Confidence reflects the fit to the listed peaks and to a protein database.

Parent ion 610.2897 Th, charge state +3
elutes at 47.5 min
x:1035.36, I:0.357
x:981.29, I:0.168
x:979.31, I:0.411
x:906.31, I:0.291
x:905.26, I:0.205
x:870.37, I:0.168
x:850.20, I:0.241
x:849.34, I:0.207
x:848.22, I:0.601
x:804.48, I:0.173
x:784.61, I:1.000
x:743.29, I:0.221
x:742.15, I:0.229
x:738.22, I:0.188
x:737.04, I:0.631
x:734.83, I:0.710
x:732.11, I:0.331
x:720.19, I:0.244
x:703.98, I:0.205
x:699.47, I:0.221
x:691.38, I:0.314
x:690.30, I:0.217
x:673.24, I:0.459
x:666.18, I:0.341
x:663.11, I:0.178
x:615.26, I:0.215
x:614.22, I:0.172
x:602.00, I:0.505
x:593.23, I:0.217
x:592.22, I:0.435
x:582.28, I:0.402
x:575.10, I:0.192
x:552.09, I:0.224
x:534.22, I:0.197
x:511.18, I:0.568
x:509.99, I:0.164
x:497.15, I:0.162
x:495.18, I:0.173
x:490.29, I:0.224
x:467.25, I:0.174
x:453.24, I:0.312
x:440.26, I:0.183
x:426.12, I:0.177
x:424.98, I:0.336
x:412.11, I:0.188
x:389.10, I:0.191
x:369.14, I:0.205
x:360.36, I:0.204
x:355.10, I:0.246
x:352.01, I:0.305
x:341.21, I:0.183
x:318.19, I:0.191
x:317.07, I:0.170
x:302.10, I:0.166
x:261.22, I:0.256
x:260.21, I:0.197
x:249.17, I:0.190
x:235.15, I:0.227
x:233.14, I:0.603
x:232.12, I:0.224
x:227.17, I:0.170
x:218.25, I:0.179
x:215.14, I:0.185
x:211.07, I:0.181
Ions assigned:
453.24 y3
227.17 y3(2+)
666.18 y5
737.04 y6
369.14 y6(2+)
981.29 y8
495.18 b4
720.19 b7
848.22 b8
424.98 b8(2+)
979.31 b9
490.29 b9(2+)
582.28 b11(2+)
352.01 a3
534.22 y4-H2O or b5-H2O
552.09 y4 or b5
850.20 y7 or y15(2+)
738.22 y6 13C
849.34 b8 13C
Interpretation: EIHDGPAQMLANVM[Oxidation]MR
Assignment confidence: tentative
Other possibilities: EIHDGPAQMLANVMM[Oxidation]R [speculative]
These differ only in where the modification sits.
Protein: Signal transduction histidine-protein kinase/phosphatase DegS (degS, P13799); Species: Bacillus subtilis; Precursor neutral mass: 1827.847 Da

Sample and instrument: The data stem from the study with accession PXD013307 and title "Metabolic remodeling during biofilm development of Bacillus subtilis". Species: Bacillus subtilis subsp. subtilis NCIB 3610 = ATCC 6051 = DSM 10. Time-resolved study of metabolic remodeling during pellicle biofilm development in Bacillus subtilis, combining metabolomics, transcriptomics and proteomics. Biofilm cells were sampled at time points from 8 to 32 hours of growth; these runs are proteomic analyses of late biofilm time points. Cell pellets lysed in 6 M guanidine HCl with heating, methanol precipitation, reduction/alkylation (TCEP/CAA) in urea, overnight trypsin digestion, Strata-X desalting; peptides analysed by nanoLC-MS/MS on Orbitrap instruments. Digestion of the proteins employed trypsin. Fragmentation mode: HCD. MS2 resolution: low (0.5 m/z tolerance).